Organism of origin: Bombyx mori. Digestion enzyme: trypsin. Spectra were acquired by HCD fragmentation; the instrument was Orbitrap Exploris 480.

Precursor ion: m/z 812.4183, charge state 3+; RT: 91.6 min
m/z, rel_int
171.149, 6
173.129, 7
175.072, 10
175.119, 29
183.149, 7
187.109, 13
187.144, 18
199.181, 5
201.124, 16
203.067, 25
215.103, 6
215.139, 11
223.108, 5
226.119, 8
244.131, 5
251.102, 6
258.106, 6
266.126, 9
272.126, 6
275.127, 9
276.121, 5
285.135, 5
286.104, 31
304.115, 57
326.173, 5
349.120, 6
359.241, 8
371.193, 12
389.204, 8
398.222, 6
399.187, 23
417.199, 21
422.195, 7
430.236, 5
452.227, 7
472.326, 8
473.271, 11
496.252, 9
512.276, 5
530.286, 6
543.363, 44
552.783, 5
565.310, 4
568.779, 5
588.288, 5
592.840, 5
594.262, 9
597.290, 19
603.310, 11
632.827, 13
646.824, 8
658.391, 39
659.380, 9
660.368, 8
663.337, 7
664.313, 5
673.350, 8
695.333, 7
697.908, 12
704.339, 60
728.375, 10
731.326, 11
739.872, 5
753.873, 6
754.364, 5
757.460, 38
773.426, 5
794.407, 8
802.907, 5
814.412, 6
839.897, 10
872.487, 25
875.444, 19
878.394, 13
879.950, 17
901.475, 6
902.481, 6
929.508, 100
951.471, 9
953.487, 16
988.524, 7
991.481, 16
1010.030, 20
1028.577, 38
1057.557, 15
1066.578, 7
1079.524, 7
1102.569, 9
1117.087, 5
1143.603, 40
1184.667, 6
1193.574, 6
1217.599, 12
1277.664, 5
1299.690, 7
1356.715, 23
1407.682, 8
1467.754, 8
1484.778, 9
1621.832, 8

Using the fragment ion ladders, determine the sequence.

The precursor, m/z 812.4183 with charge state 3+, has neutral mass 2434.233 Da.

y ions read from the C-terminal end; the starting point is water plus a proton (19.018):
y1 175.119: +156.101 = R
y3 359.241: +184.122 = a gap that may be A + L/I (this step gives no order)
y4 472.326: +113.085 = L/I
y5 543.363: +71.037 = A
y6 658.391: +115.028 = D
y7 757.460: +99.069 = V
y8 872.487: +115.027 = D
y9 929.508: +57.021 = G
y10 1028.577: +99.069 = V
y11 1143.603: +115.026 = D
y(n) 1299.690: +156.087 = a gap that may be R, or G + V (this step gives no order)
y(n) 1356.715: +57.025 = G
y(n) 1484.778: +128.063 = Q
y(n) 1621.832: +137.054 = H
From: last y ion; to: whole peptide (MH+); difference: 813.41 = a stretch of undetermined residues

b ladder (N-terminus first), start = proton (1.007):
b2 203.067: +202.060 = a gap that may be A + M, or D + S (this step gives no order)
b3 304.115: +101.048 = T
b4 417.199: +113.084 = L/I
b5 530.286: +113.087 = L/I
b7 814.412: +284.126 = a gap that may be F + H (this step gives no order)
b8 951.471: +137.059 = H
b9 1079.524: +128.053 = Q
b(n) 1193.574: +114.050 = a gap consistent with N, or G + G
b(n) 1407.682: +214.108 = a gap that may be D + V (this step gives no order)

Given the precursor mass, the b ion at 1193.574 and the y ion at 1299.690 break bonds that are 57.02 apart: G
Given the precursor mass, the b ion at 1193.574 and the y ion at 1143.603 break bonds that are 99.07 apart: V

Combined: [202.060]TLL[284.126]HQGGVDVGDVDAL[184.122]R. These steps give only the mass of each gap. L = Leu or Ile.

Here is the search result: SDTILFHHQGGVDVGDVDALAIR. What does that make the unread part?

SD accounts for the 202.060 gap (calc. 202.059).
FH accounts for the 284.126 gap (calc. 284.127).
AI accounts for the 184.122 gap (calc. 184.121).
Whole peptide: calculated 2434.224 Da, measured 2434.233.

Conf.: 0.99
Fragment assignments:
| m/z | ion |
|---|---|
| 929.508 | y9 |
| 704.339 | b13++ |
| 304.115 | b3 |
| 543.363 | y5 |
| 1143.603 | y11 |
| 658.391 | y6 |
| 757.460 | y7 |
| 1028.577 | y10 |
| 286.104 | b3-H2O |
| 175.119 | y1 |
| 203.067 | b2 |
| 872.487 | y8 |
| 1356.715 | y14 |
| 399.187 | b4-H2O |
| 417.199 | b4 |
| 1010.030 | y19++ |
| 597.290 | b11++ |
| 187.144 | int(TI-CO) |
| 879.950 | y17++ |
| 953.487 | y18++ |
| 1057.557 | y20-H2O++ |
| 187.109 | int(VD-CO) |
| 371.193 | int(GVDV) |
| 215.139 | int(TI) |
| 839.897 | b16++ |
| 175.072 | a2 |
| 266.126 | int(HQ) |
| 951.471 | b8 |
| 275.127 | int(HH) |
| 1484.778 | y15 |
| 472.326 | y4 |
| 389.204 | a4 |
| 359.241 | y3 |
| 646.824 | b12++ |
| 1621.832 | y16 |
| 1407.682 | b13 |
| 1467.754 | y15-NH3 |
| 1299.690 | y13 |
| 1066.578 | y20++ |
| 422.195 | int(FHH) |
| 1079.524 | b9 |
| 695.333 | b13-H2O++ |
| 398.222 | int(LFH) |
| 215.103 | int(VD) |
| 814.412 | b7 |
| 1193.574 | b11 |
| 272.126 | int(GVD) |
| 530.286 | b5 |
| 753.873 | b14++ |
| 802.907 | y16-NH3++ |
| 276.121 | a3 |
| 512.276 | b5-H2O |
| 1117.087 | y21++ |
| 285.135 | int(FH) |
| 568.779 | b10++ |
| 588.288 | b11-H2O++ |